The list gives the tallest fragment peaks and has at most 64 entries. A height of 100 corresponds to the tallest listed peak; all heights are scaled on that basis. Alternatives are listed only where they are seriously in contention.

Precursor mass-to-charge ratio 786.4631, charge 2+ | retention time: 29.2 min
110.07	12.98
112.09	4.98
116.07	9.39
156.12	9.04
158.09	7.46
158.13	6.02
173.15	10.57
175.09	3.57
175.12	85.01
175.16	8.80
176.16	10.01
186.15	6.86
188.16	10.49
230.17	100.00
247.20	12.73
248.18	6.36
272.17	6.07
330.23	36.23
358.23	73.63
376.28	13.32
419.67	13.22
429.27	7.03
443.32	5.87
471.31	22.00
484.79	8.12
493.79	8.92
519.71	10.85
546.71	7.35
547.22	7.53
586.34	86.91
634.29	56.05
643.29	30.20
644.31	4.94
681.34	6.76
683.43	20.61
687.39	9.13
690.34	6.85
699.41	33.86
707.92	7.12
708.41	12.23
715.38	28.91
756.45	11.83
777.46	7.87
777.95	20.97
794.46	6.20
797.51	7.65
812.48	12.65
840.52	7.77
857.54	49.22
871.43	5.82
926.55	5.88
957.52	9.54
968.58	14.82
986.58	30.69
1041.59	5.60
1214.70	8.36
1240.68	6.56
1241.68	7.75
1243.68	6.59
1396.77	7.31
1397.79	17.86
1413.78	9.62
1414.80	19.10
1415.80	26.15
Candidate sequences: {"(+229.16)-QLDEPK(+229.16)LDR": "firm"}
Error: +2.0 ppm
Cleavages seen: 5 of 8
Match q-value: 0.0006
Protein match: Eukaryotic translation initiation factor 4B (Eif4b, Q8BGD9)
Precursor neutral mass: 1570.912 Da
Fragment ions: 112.09 is imm. R-NH3; 158.09 is y(1)-NH3; 175.12 is y(1); 230.17 is cleaved tag; 330.23 is a(1); 358.23 is b(1); 429.27 is y(5) 2+; 443.32 is a(2); 471.31 is b(2); 484.79 is y(6)-H2O 2+; 493.79 is y(6) 2+; 586.34 is b(3); 683.43 is int PK(+229.16)LD; 687.39 is a(4); 699.41 is b(8) 2+; 715.38 is b(4); 777.46 is prec-H2O 2+; 777.95 is prec-NH3 2+; 840.52 is y(5)-NH3; 857.54 is y(5); 968.58 is y(6)-H2O; 986.58 is y(6); 1214.70 is y(8)

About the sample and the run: Species: Mus musculus. Sample details: strain: C57BL/6 background; material: tibialis anterior muscle; health: mixed: healthy and Duchenne muscular dystrophy models; time: 16 weeks of age; multiplexed genotypes: wild type, mdx, mdx52 (3 mice each); fraction: IEF fraction 52. Digestion protease: trypsin. MS instrument: Q Exactive | fragmentation: HCD.